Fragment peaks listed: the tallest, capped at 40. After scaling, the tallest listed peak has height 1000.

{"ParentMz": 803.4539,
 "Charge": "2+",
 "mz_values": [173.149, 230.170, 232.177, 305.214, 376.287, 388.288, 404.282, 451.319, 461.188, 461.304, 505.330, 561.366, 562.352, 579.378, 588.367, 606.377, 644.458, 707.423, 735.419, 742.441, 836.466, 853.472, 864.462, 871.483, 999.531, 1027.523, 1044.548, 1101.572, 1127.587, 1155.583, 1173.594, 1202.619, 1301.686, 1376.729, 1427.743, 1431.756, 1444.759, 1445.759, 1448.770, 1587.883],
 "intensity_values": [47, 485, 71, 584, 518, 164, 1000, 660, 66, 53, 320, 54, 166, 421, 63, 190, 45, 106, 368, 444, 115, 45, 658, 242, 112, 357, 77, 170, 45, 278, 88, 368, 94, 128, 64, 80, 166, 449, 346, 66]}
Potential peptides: {"(+304.21)-VTTEEYQK(+304.21)": "99%"}
Chemical formula: C59[13C]14H118N12[15N]4O23
Theoretical neutral mass: 1604.8907 Da
Backbone bonds with an ion: 7 of 7
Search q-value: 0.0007
Source protein: MICOS complex subunit Mic19 (Chchd3, Q9CRB9)
Position in protein: 158-165
Marked peaks:
whole tag: 305.214
a1: 376.287
b1: 404.282
y1: 451.319
TTEE internal: 461.188
b2: 505.330
y2-H2O: 561.366
y2-NH3: 562.352
y2: 579.378
b3-H2O: 588.367
b3: 606.377
a4: 707.423
b4: 735.419
y3: 742.441
a5: 836.466
y4-H2O: 853.472
b5: 864.462
y4: 871.483
a6: 999.531
b6: 1027.523
y6: 1101.572
a7: 1127.587
b7: 1155.583
y7: 1202.619

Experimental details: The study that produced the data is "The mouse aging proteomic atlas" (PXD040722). Source organism: Mus musculus. Proteomic atlas of aging across eight mouse tissues (aorta, brain, heart, kidney, liver, lung, gastrocnemius muscle, abdominal skin) from male mice aged 6, 15, 24 and 30 months, with 4 biological replicates per age. Whole-tissue lysates and, for five tissues, a low-soluble protein-enriched fraction were analysed with TMT16plex labelling, so each multiplexed run combines all ages. Experimental condition: strain: C57BL/6J; genotype: wild type; mixed in run: ages 6, 15, 24 and 30 months. The peptides come from proteins digested with trypsin. The peptides were measured on Orbitrap Fusion Lumos.